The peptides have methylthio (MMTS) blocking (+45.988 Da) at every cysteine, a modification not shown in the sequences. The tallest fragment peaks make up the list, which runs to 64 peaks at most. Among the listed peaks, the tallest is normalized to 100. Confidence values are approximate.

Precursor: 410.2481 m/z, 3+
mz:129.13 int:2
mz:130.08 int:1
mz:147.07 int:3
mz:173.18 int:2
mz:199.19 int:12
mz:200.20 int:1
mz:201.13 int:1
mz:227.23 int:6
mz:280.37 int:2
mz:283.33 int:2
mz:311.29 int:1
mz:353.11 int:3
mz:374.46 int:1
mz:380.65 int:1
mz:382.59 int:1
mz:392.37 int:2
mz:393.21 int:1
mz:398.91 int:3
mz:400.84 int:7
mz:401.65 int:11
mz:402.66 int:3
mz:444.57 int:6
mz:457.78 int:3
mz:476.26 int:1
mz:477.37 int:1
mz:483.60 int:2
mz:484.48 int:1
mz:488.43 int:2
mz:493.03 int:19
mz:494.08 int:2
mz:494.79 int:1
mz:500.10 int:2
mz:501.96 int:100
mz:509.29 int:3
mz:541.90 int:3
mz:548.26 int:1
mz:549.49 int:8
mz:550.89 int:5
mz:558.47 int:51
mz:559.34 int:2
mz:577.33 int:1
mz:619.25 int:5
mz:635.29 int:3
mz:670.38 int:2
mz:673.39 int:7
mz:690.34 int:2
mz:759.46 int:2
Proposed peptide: LLDKAEANKVK [very strong]
Modifications: none
Chemical formula: C54H97N15O17
Error: +3.1 ppm
Intensity explained: 63%
Source protein: Phosphoglycerate kinase (BEMITA_LOCUS3246, A0A7S5HFZ0)
Location: 267-277
Precursor neutral mass: 1227.722 Da
Ion assignments: y1 (147.07), a2 (199.19), b2 (227.23), y5^2 (280.37), y8^2 (444.57), y9^2 (501.96), b10^2 (541.90), y10-H2O^2 (549.49), y10^2 (558.47)

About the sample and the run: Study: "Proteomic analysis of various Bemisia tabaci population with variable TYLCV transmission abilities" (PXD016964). Sample source (organism): Bemisia tabaci. Conditions of this sample: material: whole adult insects; medium: cotton seedlings. The proteins underwent trypsin digestion. Source instrument: LTQ Orbitrap Velos. Fragment m/z values are accurate only to about 0.5.